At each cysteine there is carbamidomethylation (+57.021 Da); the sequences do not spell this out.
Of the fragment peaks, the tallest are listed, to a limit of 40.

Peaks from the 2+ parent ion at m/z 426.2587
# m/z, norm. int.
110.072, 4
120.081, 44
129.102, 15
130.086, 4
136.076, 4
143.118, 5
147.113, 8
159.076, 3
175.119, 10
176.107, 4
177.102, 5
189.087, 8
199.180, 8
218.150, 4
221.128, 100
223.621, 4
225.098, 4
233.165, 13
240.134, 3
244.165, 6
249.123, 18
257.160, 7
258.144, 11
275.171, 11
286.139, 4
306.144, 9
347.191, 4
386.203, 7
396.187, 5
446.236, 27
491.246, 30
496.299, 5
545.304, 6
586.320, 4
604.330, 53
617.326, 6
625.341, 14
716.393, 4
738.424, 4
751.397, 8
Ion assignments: y1 +R 175.119; y4 +AIH 496.299; y5 +E 625.341; y6 +L 738.424; a2 199.180; imm H 110.072
Best candidate: ILEAIHR (90%)
Modified residues: none
Chemical formula: C38H66N12O10
Mass error: +0.4 ppm
Source protein: Ribosomal protein S7 (A0A0F7SL29)
Location: 117-123
Taxon: Phaffia rhodozyma

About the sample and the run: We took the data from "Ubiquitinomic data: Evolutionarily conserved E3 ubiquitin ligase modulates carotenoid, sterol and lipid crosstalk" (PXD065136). The sample was taken from Phaffia rhodozyma. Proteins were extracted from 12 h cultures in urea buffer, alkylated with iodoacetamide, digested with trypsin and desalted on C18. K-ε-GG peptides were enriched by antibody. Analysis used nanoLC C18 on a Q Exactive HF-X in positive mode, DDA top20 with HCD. The sample: strain: CBS 6938; material: cells; time: 12 h culture; extract: K-ε-GG ubiquitin remnant peptide enrichment. Proteins were subjected to digestion with trypsin. MS2 spectra: HCD, acquired on Q Exactive HF-X.